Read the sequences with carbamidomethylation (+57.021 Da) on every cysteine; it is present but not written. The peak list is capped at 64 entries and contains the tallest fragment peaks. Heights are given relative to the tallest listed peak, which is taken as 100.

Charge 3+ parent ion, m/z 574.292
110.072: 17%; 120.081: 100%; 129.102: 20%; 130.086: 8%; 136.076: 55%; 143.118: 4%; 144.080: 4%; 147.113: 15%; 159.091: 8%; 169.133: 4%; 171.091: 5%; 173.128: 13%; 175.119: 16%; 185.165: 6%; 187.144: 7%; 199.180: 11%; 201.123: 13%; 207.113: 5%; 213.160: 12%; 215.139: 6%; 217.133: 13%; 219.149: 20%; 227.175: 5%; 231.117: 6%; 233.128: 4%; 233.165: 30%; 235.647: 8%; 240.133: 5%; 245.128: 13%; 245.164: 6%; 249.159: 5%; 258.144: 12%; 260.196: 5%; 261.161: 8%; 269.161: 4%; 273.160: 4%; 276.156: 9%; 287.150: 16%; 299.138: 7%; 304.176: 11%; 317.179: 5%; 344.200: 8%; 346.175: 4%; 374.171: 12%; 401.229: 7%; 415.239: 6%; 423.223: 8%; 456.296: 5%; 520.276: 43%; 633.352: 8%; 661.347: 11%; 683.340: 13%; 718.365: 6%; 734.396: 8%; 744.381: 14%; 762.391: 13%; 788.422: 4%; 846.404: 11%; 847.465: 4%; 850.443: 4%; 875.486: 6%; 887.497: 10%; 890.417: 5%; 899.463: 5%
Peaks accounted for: 147.113 [y1 +K] | 276.156 [y2 +E] | 423.223 [y3 +F] | 520.276 [y4 +P] | 683.340 [y5 +Y] | 846.404 [y6 +Y] | 304.176 [b2 +FR] | 401.229 [b3 +P] | 661.347 [b5 +PY] | 762.391 [b6 +T] | 875.486 [b7 +I] | 129.102 [y1-H2O] | 130.086 [y1-NH3] | 258.144 [y2-H2O] | 287.150 [b2-NH3] | 144.080 [b2-NH3^2] | 744.381 [b6-H2O] | 633.352 [a5] | 734.396 [a6] | 187.144 [internal-TI-CO] | 215.139 [internal-TI] | 217.133 [internal-PF-CO] | 245.128 [internal-PF] | 374.171 [internal-PFE] | 120.081 [imm F] | 136.076 [imm Y]
Proposed peptide: FRPPYTIYYPFEK [99%]
Molecular formula: C87H117N17O20 | Theoretical neutral mass: 1719.8661 Da | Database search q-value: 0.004 | Protein: NADH-ubiquinone oxidoreductase 23 kDa subunit, mitochondrial (nuo21.3c, Q12644) | Neutral mass: 1719.854 Da | Specificity: one end was not made by the enzyme | Order taken from the database: F1-R2, P4-Y5

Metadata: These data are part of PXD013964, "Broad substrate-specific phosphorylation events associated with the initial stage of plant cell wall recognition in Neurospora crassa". Organism(s): Neurospora crassa. The sample: strain: FGSC 2489; genotype: wild type; medium: Vogel's salts, pre-grown on 2% sucrose; treatment: glucomannodextrins; dose: 2 mM; time: 2 minute. Peptides were produced with trypsin as the protease. MS used: Q Exactive.